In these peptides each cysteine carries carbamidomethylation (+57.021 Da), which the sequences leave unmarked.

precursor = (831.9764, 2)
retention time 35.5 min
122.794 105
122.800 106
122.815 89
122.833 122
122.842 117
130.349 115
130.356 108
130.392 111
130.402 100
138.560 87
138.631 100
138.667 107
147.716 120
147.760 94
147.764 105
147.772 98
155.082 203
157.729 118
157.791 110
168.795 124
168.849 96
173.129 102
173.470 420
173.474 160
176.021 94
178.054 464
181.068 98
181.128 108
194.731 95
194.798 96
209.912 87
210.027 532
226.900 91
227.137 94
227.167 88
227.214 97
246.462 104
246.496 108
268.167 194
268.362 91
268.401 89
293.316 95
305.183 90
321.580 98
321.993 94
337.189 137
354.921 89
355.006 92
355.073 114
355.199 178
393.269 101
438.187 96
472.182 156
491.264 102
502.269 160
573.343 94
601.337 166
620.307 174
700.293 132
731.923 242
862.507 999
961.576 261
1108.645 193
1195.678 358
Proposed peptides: {"SLPGLSFVPISFISAK": "90%"}
PTMs: none; Calculated mass: 1661.9392 Da; Error: -0.6 ppm; Matched intensity: 32%; Protein match: GTPase Der (engA, Q1PY55); Organism: Kuenenia stuttgartiensis; Measured neutral mass: 1661.938 Da; Order not shown by the fragments: S1-L2, P3-G4, P9-I13, S14-K16
Labelled peaks: 862.507 y8, 1195.678 y11, 961.576 y9, 731.923 y14^2+, 268.167 int(LPG), 1108.645 y10, 355.199 b4, 601.337 int(PGLSFV), 502.269 int(PGLSF), 337.189 b4-H2O, 173.129 a2, 305.183 y3

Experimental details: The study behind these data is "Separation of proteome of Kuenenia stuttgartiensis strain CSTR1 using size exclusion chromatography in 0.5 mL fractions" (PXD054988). Biological source: Candidatus Kuenenia stuttgartensis. The sample: run type: fraction series; strain: CSTR1; material: cell extract; extract: size exclusion fraction F4 (0.5 mL); fraction: F4. The protein sample was treated with trypsin for digestion. Precursors were fragmented using HCD; instrument: Orbitrap Fusion.